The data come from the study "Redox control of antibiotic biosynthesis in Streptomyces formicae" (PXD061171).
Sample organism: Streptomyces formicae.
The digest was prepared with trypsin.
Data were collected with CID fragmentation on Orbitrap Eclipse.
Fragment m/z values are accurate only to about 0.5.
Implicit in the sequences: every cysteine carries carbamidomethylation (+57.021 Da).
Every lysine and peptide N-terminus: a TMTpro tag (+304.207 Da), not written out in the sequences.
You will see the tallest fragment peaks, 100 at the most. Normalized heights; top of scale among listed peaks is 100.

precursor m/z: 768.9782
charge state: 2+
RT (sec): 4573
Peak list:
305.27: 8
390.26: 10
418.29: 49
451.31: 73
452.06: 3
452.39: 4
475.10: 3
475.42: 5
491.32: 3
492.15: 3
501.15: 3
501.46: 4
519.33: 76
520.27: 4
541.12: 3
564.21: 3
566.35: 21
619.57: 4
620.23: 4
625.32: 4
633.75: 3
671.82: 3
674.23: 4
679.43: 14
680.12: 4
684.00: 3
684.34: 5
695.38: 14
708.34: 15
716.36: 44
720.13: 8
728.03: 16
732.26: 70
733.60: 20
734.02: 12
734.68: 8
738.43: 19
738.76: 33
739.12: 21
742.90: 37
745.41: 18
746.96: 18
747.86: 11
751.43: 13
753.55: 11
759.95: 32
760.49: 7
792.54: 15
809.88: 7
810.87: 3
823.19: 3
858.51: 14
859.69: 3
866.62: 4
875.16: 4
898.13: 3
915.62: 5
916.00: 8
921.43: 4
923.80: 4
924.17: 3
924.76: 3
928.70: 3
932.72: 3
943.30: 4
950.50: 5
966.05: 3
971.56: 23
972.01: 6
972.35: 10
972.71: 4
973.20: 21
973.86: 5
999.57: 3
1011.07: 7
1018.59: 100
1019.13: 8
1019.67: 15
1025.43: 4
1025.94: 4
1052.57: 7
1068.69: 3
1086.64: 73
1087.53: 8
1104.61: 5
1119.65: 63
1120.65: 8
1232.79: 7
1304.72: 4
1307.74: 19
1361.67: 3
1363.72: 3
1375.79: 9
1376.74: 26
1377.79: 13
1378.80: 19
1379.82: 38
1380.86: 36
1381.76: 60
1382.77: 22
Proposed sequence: LTPELIDK, probability 95%
Modifications: only the fixed ones
Elemental formula: C58[13C]14H123N11[15N]4O20
Calculated monoisotopic mass: 1535.9420 Da
Mass error: -0.1 ppm
Share of listed intensity explained: 41%
Bonds covered: 6 of 7
Neutral mass: 1535.942 Da
Identified fragments: a1 = 390.26, b1 = 418.29, y1 = 451.31, a2 = 491.32, b2 = 519.33, b2 isotope = 520.27, y2 = 566.35, y3 = 679.43, b4 = 745.41, p-H2O++ = 759.95, y4 = 792.54, b5 = 858.51, b5 isotope = 859.69, b6 = 971.56, y6 = 1018.59, b7-H2O = 1068.69, b7 = 1086.64, b7 isotope = 1087.53, y7 = 1119.65, y7 isotope = 1120.65